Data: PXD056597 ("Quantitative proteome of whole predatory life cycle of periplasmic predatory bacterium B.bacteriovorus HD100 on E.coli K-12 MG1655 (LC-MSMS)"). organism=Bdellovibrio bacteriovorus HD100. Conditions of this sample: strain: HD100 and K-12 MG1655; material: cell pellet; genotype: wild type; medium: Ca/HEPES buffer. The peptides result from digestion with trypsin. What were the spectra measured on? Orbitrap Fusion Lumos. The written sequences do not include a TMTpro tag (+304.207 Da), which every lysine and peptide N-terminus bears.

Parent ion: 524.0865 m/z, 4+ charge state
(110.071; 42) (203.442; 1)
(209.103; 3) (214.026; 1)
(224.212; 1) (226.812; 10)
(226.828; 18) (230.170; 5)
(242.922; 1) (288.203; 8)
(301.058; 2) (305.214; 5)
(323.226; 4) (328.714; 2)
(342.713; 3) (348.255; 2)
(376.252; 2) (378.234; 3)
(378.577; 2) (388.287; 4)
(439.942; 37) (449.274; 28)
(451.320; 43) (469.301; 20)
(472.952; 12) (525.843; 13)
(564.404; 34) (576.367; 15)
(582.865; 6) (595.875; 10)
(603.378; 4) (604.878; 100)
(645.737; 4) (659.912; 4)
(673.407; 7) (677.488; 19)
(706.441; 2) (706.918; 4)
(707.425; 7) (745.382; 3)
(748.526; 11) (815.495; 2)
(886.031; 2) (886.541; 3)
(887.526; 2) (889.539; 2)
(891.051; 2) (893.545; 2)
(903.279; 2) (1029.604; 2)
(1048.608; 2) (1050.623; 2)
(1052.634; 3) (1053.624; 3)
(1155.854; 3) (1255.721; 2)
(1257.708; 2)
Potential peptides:
1. AKELTGHALLK | 99%
Modified residues: only the fixed ones; Molecular formula: C77[13C]21H168N18[15N]6O24; Calculated monoisotopic mass: 2092.3190 Da; Matched intensity: 68%; Taxon: Bdellovibrio bacteriovorus
Peak assignments: imm H = 110.071; int(HA) = 209.103; intact tag = 305.214; a1 = 348.255; b1 = 376.252; b7^3 = 449.274; y1 = 451.320; b3^2 = 469.301; b8^3 = 472.952; b4^2 = 525.843; y2 = 564.404; b5^2 = 576.367; b6-H2O^2 = 595.875; b6^2 = 604.878; b7^2 = 673.407; y3 = 677.488; y4 = 748.526